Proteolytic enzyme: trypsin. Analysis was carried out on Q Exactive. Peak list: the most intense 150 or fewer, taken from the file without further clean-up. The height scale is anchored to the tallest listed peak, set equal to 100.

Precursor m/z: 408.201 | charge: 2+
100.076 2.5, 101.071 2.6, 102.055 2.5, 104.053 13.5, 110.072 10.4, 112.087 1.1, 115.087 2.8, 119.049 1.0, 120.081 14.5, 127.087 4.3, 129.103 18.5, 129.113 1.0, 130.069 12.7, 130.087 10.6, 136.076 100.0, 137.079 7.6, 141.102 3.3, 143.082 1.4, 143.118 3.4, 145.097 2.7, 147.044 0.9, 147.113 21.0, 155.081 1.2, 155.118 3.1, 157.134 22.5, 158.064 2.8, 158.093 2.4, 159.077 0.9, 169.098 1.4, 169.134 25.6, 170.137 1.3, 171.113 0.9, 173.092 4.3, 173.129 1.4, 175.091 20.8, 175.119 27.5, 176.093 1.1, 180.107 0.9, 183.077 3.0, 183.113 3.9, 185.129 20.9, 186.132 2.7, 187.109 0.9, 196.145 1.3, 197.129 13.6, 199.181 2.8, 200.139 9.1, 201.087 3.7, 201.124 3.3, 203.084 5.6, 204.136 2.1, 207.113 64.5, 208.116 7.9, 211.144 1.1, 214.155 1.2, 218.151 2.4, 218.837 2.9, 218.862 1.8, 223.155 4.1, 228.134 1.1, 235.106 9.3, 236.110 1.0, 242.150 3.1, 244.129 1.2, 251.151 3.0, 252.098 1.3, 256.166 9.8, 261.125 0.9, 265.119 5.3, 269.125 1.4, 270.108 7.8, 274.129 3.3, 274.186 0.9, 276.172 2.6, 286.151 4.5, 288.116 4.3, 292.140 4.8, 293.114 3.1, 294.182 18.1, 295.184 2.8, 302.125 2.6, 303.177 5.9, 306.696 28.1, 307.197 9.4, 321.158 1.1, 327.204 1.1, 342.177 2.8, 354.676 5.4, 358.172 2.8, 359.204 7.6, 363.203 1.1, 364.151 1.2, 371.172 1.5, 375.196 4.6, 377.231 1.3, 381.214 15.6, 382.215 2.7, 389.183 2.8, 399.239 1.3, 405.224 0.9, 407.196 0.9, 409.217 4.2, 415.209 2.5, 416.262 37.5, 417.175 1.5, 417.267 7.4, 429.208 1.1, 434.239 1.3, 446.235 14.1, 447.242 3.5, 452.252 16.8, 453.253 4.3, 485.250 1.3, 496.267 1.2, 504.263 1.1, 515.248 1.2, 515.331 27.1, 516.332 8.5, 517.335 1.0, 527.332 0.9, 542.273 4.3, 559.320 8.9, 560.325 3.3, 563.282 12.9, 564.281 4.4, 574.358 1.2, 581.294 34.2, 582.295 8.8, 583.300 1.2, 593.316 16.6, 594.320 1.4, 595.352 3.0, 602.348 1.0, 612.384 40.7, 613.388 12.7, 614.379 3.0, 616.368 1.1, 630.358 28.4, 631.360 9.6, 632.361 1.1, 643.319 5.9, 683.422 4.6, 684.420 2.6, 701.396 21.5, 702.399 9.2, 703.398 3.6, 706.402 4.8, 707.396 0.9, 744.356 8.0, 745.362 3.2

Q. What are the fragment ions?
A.
y1: 147.11
y2: 294.18
y3: 381.21
y4: 452.25
y5: 581.29
y6: 744.36
b2: 235.11
b3: 364.15
y1-18: 129.10
y1-17: 130.09
y2-18: 276.17
y3-18: 363.20
y4-18: 434.24
y5-18: 563.28
b4-18: 417.18
a2: 207.11
imm. E: 102.06
imm. F: 120.08
imm. Y: 136.08
imm. Y 13C: 137.08
a2 13C: 208.12
b2 13C: 236.11
y2 13C: 295.18
y3 13C: 382.22
y4 13C: 453.25
y5-18 13C: 564.28
y5 13C: 582.30
y5 13C2: 583.30
y6 13C: 745.36

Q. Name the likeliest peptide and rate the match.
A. AYEASFK, 99%

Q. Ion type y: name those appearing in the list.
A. y1, y2, y3, y4, y5 and y6.

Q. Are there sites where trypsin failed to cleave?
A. The peptide contains none.

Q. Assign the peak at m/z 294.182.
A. Peak at m/z 294.182, assigned y2: the last 2 residues (FK), charge 1+.

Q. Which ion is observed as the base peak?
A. m/z 136.076: imm. Y, the immonium ion of tyrosine.